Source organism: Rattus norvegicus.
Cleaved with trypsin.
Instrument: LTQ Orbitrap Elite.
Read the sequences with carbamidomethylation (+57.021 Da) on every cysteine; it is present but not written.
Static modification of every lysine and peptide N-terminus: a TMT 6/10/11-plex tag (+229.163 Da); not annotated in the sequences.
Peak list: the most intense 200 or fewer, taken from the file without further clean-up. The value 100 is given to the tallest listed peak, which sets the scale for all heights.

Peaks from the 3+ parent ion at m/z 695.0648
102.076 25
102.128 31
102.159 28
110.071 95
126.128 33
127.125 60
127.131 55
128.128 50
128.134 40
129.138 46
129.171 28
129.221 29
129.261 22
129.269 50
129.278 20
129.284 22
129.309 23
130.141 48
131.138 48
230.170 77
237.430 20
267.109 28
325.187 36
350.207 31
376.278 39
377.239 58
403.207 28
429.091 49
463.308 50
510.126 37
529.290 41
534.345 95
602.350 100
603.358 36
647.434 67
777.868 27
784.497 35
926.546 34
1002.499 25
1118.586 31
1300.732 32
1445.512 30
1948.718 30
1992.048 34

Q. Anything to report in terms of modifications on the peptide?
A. No.

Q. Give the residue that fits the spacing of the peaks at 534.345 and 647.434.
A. The spacing comes out at 113.089. That corresponds to leucine or isoleucine (L/I), residue mass 113.084.

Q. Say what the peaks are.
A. y(1) +K (376.278), y(2) +S (463.308), y(3) +A (534.345), y(4) +L (647.434), y(5) +H (784.497), b(1) +F (377.239), b(3) +PQ (602.350), b(6) +PLN (926.546), int EH (267.109), int PLN (325.187), immonium H (110.071), tag ion (230.170), tag reporter (126.128), tag reporter (127.125), tag reporter (127.131), tag reporter (128.128), tag reporter (128.134), tag reporter (129.138), tag reporter (130.141), tag reporter (131.138), b(3)+i (603.358)

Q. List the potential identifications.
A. {"FPQPLNMLEHLASK": "99%"}